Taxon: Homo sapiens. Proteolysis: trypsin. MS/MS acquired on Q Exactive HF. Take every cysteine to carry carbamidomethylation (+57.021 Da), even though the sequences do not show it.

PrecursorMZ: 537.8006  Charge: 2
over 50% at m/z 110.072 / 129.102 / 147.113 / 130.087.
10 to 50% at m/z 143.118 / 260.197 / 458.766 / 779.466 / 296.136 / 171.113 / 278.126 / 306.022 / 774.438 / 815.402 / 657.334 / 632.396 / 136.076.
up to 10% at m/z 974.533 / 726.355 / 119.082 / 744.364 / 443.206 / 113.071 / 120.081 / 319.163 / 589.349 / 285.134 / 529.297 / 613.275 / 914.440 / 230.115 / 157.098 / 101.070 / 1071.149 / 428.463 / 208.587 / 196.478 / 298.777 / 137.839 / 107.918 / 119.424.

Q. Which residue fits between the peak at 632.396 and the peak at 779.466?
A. Delta = 147.070; match: phenylalanine (F) (residue mass 147.068).

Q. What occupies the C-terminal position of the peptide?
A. That is lysine (K).

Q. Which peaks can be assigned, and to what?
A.
  110.072 immonium H
  120.081 immonium F
  129.102 y1-H2O
  130.087 y1-NH3
  147.113 y1
  260.197 y2
  278.126 b3-H2O
  285.134 int(HF)
  296.136 b3
  443.206 b4
  458.766 y8++
  613.275 b6-H2O
  632.396 y6
  726.355 b7-H2O
  744.364 b7
  779.466 y7
  815.402 b8

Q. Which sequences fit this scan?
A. SAHFSTLAIK, 99%

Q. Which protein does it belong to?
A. UDP-N-acetylglucosamine--peptide N-acetylglucosaminyltransferase 110 kDa subunit (OGT, O15294), residues 74 to 83.

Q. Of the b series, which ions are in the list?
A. b3, b4, b7 and b8.